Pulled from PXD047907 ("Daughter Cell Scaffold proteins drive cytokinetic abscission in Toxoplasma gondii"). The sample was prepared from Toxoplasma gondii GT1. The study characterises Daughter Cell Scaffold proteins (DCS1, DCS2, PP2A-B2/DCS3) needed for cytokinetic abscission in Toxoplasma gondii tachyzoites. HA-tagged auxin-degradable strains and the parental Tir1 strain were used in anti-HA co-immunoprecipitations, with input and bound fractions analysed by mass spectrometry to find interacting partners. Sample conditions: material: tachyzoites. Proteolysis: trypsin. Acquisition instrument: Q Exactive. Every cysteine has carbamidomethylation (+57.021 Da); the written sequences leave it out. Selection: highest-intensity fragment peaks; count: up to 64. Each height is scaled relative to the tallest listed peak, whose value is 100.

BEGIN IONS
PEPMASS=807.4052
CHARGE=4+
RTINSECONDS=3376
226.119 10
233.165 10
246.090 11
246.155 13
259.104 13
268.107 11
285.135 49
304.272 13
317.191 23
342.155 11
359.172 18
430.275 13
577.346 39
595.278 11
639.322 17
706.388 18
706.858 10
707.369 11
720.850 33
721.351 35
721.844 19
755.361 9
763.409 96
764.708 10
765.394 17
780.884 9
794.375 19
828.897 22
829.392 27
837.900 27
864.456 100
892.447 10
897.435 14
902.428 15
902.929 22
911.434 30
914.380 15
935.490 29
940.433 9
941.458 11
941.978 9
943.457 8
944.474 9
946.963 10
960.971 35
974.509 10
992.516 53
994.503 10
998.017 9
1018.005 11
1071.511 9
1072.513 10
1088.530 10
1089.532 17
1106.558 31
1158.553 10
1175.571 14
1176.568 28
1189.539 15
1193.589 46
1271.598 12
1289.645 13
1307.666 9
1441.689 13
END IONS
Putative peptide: FHGPSICDKLDGIFSFVISNGATGEFIAAR
ID confidence: near certain
Competing matches: none found
Error: -0.0 ppm; Share of listed intensity explained: 73%; Cleavages seen: 20 of 29; Source protein: asparagine synthase (glutamine-hydrolyzing) (TGGT1_253430, A0A125YQ67); Residues: 135-164; Residues the ladder does not order: F1-H2, P4-I6, C7-D8, K9-I13, A29-R30
Ions assigned:
y2 246.16
internal SNG 259.10
b2 285.14
y3 317.19
b3 342.16
y4 430.28
y5 577.35
b6 639.32
y6 706.39
b13++ 720.85
b13++ iso1 721.35
y7 763.41
b21+++ 764.71
b14++ 794.38
b15-H2O++ 828.90
b15-NH3++ 829.39
b15++ 837.90
y8 864.46
b16-H2O++ 902.43
b16-NH3++ 902.93
b16++ 911.43
b8 914.38
y9 935.49
y18-NH3++ 941.98
b17++ 960.97
y10-H2O 974.51
y10 992.52
y11-NH3 1089.53
y11 1106.56
y12-H2O 1175.57
y12-NH3 1176.57
y12 1193.59
y13-NH3 1289.65